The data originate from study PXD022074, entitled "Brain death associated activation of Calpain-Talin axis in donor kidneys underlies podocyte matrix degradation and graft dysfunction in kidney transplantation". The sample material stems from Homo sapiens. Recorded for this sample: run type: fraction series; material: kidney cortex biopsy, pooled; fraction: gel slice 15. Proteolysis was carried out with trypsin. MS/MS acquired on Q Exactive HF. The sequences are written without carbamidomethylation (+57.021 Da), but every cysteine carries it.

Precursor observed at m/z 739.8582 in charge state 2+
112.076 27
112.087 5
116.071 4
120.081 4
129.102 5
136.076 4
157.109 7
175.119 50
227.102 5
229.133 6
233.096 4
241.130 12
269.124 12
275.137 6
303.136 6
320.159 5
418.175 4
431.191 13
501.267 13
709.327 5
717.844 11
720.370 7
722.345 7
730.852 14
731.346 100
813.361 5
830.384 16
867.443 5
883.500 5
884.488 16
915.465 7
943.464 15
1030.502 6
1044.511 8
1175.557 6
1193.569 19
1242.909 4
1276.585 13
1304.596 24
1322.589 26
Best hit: REYYFAITMER
Assignment confidence: very high
Calculated mass: 1477.7024 Da
Mass error: -0.4 ppm
Intensity explained: 68%
Backbone bonds with an ion: 10 of 10
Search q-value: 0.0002
From protein: Succinate--CoA ligase [ADP-forming] subunit beta, mitochondrial (SUCLA2, Q9P2R7)
Measured neutral mass: 1477.702 Da
Stretches of unproven order: none
Identified fragments: {"y1": 175.12, "y6": 720.37, "y7": 867.44, "y8": 1030.50, "y9": 1193.57, "y10": 1322.59, "b6": 830.38, "b7": 943.46, "b8": 1044.51, "b9": 1175.56, "b10": 1304.60, "y1-H2O": 157.11, "y3-NH3": 418.18, "b2-NH3": 269.12, "b6-NH3": 813.36, "a7": 915.47, "prec-H2O++": 730.85, "prec-NH3++": 731.35, "TM internal": 233.10, "imm(R-NH3)": 112.09, "imm(F)": 120.08, "imm(Y)": 136.08}